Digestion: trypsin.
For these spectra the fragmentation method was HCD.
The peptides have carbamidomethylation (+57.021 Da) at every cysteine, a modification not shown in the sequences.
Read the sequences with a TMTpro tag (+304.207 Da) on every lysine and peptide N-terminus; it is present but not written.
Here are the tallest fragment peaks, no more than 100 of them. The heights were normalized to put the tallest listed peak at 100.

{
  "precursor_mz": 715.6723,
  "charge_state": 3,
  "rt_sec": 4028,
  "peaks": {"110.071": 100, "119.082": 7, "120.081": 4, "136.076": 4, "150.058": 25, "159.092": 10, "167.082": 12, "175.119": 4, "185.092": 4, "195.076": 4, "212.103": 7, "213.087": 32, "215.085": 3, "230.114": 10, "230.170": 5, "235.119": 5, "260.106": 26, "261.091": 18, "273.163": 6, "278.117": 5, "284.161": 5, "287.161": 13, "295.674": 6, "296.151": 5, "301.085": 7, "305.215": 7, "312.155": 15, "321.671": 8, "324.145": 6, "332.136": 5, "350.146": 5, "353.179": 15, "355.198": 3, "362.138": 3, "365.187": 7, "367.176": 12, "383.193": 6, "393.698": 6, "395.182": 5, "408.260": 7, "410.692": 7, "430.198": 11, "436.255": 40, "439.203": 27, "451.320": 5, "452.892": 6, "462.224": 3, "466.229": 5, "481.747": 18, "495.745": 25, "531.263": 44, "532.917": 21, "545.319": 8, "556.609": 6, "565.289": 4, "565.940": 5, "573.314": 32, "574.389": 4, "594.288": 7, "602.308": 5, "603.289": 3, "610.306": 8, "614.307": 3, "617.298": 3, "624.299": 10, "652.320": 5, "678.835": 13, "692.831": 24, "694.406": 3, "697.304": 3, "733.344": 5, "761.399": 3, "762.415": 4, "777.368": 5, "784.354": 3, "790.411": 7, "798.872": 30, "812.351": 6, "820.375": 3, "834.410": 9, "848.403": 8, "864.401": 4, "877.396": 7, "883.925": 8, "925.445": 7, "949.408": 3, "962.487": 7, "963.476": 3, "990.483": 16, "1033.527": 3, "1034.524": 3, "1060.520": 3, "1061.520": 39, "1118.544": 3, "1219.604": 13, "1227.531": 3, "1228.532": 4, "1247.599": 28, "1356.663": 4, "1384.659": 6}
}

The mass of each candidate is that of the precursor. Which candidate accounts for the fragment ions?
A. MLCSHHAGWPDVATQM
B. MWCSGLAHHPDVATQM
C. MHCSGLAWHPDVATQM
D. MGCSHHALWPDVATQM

Option C: MHCSGLAWHPDVATQM.

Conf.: confident, 99%
Matched peaks:
mz,ion
110.071,immonium H
150.058,y1
159.092,immonium W
185.092,internal-PD-28
212.103,internal-TQ-18
213.087,internal-PD
230.114,internal-TQ
235.119,internal-HP
260.106,y2-18
261.091,y2-17
278.117,y2
287.161,b2^2
296.151,internal-WH-28
305.215,whole tag
312.155,internal-PDV
324.145,internal-WH
350.146,internal-HPD
362.138,y3-17
367.176,b3^2
383.193,internal-PDVA
395.182,internal-AWH
408.260,a1
410.692,b4^2
430.198,b5-18^2
436.255,b1
439.203,b5^2
495.745,b6^2
531.263,b7^2
545.319,a2
573.314,b2
624.299,b8^2
692.831,b9^2
733.344,b3
798.872,b11^2
820.375,b4
848.403,b12^2
877.396,b5
883.925,b13^2
925.445,b14-18^2
962.487,a6
990.483,b6
1033.527,a7
1034.524,a7 iso1
1061.520,b7
1219.604,a8
1247.599,b8
1356.663,a9
1384.659,b9